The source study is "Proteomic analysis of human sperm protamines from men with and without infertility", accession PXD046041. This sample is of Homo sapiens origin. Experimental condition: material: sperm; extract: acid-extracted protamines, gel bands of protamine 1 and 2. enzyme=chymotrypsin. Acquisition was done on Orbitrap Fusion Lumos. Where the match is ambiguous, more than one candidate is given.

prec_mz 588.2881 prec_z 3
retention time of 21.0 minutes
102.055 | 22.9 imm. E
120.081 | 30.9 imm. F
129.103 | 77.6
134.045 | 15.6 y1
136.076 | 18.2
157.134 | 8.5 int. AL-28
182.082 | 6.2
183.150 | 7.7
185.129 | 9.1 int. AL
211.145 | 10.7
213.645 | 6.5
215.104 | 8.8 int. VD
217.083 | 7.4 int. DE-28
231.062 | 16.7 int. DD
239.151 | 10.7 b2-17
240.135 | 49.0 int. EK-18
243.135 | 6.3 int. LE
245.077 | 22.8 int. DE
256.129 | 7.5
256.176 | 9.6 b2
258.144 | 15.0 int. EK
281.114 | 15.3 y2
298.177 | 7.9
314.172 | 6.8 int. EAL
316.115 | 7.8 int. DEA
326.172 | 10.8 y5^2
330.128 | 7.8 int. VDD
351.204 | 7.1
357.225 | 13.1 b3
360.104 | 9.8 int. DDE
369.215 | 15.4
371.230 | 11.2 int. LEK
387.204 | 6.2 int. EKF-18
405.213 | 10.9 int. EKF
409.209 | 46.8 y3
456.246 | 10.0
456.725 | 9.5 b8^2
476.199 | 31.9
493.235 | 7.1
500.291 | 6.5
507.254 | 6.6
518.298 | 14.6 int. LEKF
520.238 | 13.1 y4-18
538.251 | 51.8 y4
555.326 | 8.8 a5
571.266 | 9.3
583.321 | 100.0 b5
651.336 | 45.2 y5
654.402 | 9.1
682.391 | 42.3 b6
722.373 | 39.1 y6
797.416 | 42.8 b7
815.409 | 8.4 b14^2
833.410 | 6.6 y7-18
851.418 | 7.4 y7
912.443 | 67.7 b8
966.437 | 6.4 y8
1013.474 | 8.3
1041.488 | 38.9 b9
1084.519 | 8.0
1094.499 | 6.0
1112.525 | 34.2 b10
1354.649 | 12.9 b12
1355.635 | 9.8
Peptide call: VRTPEVDDEALEKFD, probability 99%
Modified residues: none
Explained intensity: 77%
Bond coverage: 12 of 14
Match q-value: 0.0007
Protein match: Beta-lactoglobulin (LGB, P02754)
Residues: 139-153
Neutral mass: 1761.842 Da
Peptide ends: one end was not made by the enzyme
Order taken from the database: V1-R2, P4-E5